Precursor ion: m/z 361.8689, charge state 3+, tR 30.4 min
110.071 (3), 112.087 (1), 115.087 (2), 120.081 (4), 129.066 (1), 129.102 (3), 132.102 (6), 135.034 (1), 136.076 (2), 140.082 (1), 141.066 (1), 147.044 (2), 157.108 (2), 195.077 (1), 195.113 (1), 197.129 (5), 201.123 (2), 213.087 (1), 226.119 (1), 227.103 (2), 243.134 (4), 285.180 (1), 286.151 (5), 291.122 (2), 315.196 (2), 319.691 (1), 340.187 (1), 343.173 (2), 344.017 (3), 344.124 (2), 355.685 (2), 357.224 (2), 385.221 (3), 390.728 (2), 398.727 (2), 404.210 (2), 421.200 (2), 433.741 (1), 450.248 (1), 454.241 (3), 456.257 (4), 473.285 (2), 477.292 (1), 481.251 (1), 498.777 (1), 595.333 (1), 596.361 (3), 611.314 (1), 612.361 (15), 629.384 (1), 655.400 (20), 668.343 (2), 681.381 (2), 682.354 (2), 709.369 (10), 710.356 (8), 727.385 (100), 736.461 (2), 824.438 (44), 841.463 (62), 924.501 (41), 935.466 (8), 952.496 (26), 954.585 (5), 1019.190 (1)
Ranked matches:
1. REVARDPQL (confident, 99%)
PTMs: none | Precursor error: +1.5 ppm | Share of listed intensity explained: 65% | Bond coverage: 7 of 8 | Protein: Ankyrin repeat and SOCS box protein 8 (ASB8, Q9H765) | Protein positions: 228-236 | Stretches of unproven order: R1-E2
Identified fragments:
112.087	imm R-NH3
132.102	y1
213.087	internal DP
226.119	internal PQ
243.134	y2-NH3
286.151	b2
340.187	y3-NH3
343.173	internal ARD
355.685	b6-NH3 2+
357.224	a3
385.221	b3
404.210	b7-NH3 2+
456.257	b4
595.333	b5-NH3
611.314	y5-NH3
612.361	b5
682.354	y6-NH3
709.369	b6-H2O
710.356	b6-NH3
727.385	b6
824.438	b7
924.501	a8
935.466	b8-NH3
952.496	b8

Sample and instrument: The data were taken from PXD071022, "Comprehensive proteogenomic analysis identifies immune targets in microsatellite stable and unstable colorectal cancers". Origin (species): Homo sapiens. Recorded for this sample: material: primary tumor tissue (colon); clinical group: colorectal adenocarcinoma; extract: HLA class I peptides (W6/32 immunoprecipitation). Measurement was carried out with no protease digestion. Mass spectrometer used: Orbitrap Ascend.